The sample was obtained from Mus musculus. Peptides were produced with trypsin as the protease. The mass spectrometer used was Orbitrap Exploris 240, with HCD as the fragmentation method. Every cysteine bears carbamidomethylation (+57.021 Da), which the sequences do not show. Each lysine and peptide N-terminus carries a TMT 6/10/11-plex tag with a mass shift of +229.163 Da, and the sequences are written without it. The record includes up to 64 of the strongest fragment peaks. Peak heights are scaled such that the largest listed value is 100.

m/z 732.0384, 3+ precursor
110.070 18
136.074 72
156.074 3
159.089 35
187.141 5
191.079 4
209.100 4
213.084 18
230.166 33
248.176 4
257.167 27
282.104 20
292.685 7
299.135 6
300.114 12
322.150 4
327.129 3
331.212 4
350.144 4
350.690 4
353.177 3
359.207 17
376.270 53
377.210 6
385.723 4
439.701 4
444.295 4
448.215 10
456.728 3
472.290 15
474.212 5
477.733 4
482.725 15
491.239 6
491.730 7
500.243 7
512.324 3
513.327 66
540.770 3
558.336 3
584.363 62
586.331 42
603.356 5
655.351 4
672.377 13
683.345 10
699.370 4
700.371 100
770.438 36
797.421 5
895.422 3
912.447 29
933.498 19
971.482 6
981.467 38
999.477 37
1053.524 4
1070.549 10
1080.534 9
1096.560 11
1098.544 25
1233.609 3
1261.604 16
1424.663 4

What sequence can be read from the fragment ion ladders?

Precursor m/z = 732.0384, charge = 3+, neutral mass = 2193.093 Da.

In the y series, reading runs from the C-terminus and begins at water plus a proton (19.018):
y1 376.270: +357.252 = K(+229.16)
y2 513.327: +137.057 = H
y3 584.363: +71.036 = A
y4 770.438: +186.075 = W
y5 933.498: +163.060 = Y
y6 1096.560: +163.062 = Y
Delta (MH+ - last y): 1097.54 = a gap of unknown composition

Beginning at a proton (1.007), read the b ions from the N-terminus:
b1 359.207: +358.200 = E with the terminal +229.16
b2 472.290: +113.083 = L/I
b3 586.331: +114.041 = N
b4 700.371: +114.040 = N
b5 797.421: +97.050 = P
b6 912.447: +115.026 = D
b7 999.477: +87.030 = S
b8 1098.544: +99.067 = V
b9 1261.604: +163.060 = Y
b10 1424.663: +163.059 = Y

The spectrum matches EINNPDSVYYWAHK, whose calculated mass is 2193.126 Da. Note that the steps do not separate L from I.

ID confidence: 99%
Peaks accounted for:
imm(H): 110.070
imm(Y): 136.074
imm(W): 159.089
internal-AH: 209.100
internal-PD: 213.084
intact tag: 230.166
y2^2: 257.167
internal-PDS-H2O: 282.104
y3^2: 292.685
internal-YY-CO: 299.135
internal-PDS: 300.114
internal-YW-CO: 322.150
internal-YY: 327.129
a1: 331.212
internal-YW: 350.144
b1: 359.207
y1: 376.270
y4-NH3^2: 377.210
y4^2: 385.723
a2: 444.295
b2: 472.290
y2: 513.327
a3: 558.336
y3: 584.363
b3: 586.331
a4: 672.377
b4-NH3: 683.345
b4: 700.371
y4: 770.438
b5: 797.421
b6-NH3: 895.422
b6: 912.447
y5: 933.498
a7: 971.482
b7-H2O: 981.467
b7: 999.477
a8: 1070.549
b8-H2O: 1080.534
y6: 1096.560
b8: 1098.544
a9: 1233.609
b9: 1261.604
b10: 1424.663